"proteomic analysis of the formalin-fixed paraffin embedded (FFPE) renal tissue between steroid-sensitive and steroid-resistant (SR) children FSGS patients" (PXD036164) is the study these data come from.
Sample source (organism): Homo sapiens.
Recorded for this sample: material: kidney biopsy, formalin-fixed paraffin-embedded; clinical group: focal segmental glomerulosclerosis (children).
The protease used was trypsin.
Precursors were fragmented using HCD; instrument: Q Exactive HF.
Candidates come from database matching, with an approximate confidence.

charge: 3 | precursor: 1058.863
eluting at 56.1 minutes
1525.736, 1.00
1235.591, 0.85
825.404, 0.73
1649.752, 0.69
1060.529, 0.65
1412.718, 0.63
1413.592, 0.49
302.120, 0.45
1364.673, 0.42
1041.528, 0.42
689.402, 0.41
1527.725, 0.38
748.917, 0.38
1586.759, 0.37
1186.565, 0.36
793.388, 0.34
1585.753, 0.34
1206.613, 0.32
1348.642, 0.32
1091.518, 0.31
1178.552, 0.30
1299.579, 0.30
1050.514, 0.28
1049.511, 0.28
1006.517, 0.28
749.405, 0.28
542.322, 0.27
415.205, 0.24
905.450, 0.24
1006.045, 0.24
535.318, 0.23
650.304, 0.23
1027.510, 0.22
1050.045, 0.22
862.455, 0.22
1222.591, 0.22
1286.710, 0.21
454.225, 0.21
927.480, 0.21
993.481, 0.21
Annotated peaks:
542.322  y5+
689.402  y6+
905.450  y8+
1091.518  y10+
1178.552  y11+
1235.591  y12+
1348.642  y13+
1649.752  y16+
825.404  y16++
1299.579  b12+
650.304  b12++
1525.736  b14+
Call: YQQTGEGDHAVLLLP(ox)GMLGSGETDFGPQLK, low; else YQQTGEGDHAVLLLPGM(ox)LGSGETDFGPQLK, very low
Positional isomers that this scan does not fully resolve.